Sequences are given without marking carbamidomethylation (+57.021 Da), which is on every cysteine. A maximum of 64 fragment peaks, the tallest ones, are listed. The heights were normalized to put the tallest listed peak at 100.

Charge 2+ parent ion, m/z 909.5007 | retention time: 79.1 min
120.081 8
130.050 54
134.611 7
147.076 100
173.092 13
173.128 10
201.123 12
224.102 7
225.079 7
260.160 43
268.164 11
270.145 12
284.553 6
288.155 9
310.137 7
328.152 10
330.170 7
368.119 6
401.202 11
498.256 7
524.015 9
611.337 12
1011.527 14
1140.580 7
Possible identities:
  ATLDPETGLLFLSLSLQ (0.90)
Mods: none; Molecular formula: C83H136N18O27; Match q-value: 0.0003; Source protein: Epiplakin (EPPK1, P58107); Protein positions: 5072-5088; Observed mass: 1816.987 Da
Peak labels:
* 147.076 = y1+
* 130.050 = y1-NH3+
* 260.160 = y2+
* 1011.527 = b10+
* 173.092 = b2+
* 611.337 = internal-PETGLL
* 270.145 = internal-SLS-H2O
* 201.123 = internal-LS
* 401.202 = b4+
* 268.164 = b3-H2O+
* 173.128 = internal-LS-CO
* 328.152 = internal-PET
* 288.155 = internal-SLS
* 120.081 = imm(F)
* 498.256 = b5+
* 310.137 = internal-PET-H2O

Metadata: The sample was prepared from Homo sapiens. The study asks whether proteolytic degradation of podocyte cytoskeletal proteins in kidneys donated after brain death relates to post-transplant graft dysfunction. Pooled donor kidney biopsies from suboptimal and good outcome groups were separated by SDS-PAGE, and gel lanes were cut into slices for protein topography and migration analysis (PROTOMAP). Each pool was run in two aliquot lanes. Conditions of this sample: run type: fraction series; material: kidney cortex biopsy, pooled; fraction: gel slice 03. Proteins were cut into peptides with trypsin. Note that the instrument was Q Exactive HF.